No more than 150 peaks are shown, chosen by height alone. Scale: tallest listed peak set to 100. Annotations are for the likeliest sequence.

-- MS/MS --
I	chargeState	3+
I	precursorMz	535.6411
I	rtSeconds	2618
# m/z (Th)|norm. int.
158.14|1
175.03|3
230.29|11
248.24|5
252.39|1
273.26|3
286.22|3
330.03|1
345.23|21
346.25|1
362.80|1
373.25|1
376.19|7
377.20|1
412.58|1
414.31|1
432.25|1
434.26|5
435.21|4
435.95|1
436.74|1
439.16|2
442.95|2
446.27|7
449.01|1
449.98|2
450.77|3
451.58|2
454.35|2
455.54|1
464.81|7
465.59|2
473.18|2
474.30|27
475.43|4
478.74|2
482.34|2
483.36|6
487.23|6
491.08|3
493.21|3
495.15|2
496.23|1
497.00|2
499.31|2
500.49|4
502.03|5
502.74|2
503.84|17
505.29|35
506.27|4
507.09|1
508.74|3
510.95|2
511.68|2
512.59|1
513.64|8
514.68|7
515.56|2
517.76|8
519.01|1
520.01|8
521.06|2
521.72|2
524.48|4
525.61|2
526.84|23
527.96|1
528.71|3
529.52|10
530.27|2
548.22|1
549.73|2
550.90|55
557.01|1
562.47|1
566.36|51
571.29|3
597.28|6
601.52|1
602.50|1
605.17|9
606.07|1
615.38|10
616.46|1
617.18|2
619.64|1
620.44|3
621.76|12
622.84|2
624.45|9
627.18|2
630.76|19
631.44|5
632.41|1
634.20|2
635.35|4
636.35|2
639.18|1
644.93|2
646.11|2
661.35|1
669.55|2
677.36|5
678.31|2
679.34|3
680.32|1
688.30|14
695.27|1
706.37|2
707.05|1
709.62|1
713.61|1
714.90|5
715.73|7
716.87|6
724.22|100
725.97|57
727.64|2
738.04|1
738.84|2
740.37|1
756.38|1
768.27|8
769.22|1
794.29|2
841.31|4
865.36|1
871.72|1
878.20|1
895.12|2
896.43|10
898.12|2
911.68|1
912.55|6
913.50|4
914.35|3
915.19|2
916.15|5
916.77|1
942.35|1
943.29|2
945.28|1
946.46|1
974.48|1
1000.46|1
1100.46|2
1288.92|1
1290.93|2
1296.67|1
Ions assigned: 345.23 [b(1)]; 376.19 [y(1)]; 377.20 [y(1) M+1]; 446.27 [a(2)]; 464.81 [b(4)++]; 474.30 [b(2)]; 475.43 [b(2) M+1]; 487.23 [y(2)-H2O]; 505.29 [y(2)]; 506.27 [y(2) M+1]; 517.76 [y(5)++]; 550.90 [b(6)++]; 566.36 [y(6)++]; 571.29 [b(3)]; 615.38 [b(7)++]; 620.44 [y(3)]; 621.76 [y(7)-H2O++]; 630.76 [y(7)++]; 677.36 [y(4)]; 678.31 [y(4) M+1]
Call: (+229.16)-DEPK(+229.16)GDEK(+229.16)
Confidence: 0.99
Mods: a TMT 6/10/11-plex tag on the N-terminus, a TMT 6/10/11-plex tag on K4 and a TMT 6/10/11-plex tag on K8
Error: -0.7 ppm
Matched intensity: 35%
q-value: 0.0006
Protein match: NAD(P) transhydrogenase, mitochondrial (PAPYR_8461, B0F474)
Organism: Paratrimastix pyriformis
Measured neutral mass: 1603.901 Da

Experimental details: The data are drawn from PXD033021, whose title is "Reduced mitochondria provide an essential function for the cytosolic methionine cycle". The sample comes from Paratrimastix pyriformis. Sample details: material: cells; tmt channels: differential centrifugation subcellular fractions (LOPIT). Digestion: trypsin. How were the spectra acquired? On Orbitrap Fusion, using CID. Fragment m/z values are accurate only to about 0.5.